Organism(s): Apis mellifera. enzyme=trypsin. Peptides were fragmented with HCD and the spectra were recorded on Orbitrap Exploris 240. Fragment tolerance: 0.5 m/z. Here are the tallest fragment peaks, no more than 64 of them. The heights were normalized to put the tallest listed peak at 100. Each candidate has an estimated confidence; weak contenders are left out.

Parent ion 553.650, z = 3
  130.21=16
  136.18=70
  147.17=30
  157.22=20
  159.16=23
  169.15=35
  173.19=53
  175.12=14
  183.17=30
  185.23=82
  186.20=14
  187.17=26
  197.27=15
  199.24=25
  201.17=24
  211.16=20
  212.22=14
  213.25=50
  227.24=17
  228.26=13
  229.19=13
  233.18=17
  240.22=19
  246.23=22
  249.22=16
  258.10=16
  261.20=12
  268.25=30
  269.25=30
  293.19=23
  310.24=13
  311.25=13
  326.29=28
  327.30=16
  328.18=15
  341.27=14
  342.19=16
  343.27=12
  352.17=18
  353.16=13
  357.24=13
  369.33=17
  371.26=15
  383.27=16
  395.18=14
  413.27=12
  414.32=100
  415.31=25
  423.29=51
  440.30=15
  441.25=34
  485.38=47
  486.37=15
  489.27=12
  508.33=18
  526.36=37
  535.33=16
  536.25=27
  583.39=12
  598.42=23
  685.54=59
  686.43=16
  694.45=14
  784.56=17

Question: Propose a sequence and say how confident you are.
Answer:
- VLLAGEYEVSLAPAVK, probability 0.99

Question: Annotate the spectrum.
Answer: immonium Y (136.18); y1 (147.17); a2 (185.23); b2 (213.25); y2-NH3 (229.19); y2 (246.23); b3 (326.29); a4 (369.33); y4 (414.32); y4 13C (415.31); y5 (485.38); y5 13C (486.37); b6 (583.39); y6 (598.42); y7 (685.54); y7 13C (686.43); y8 (784.56)

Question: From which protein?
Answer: Transmembrane emp24 domain-containing protein bai (LOC409026, A0A7M7R370), residues 38 to 53.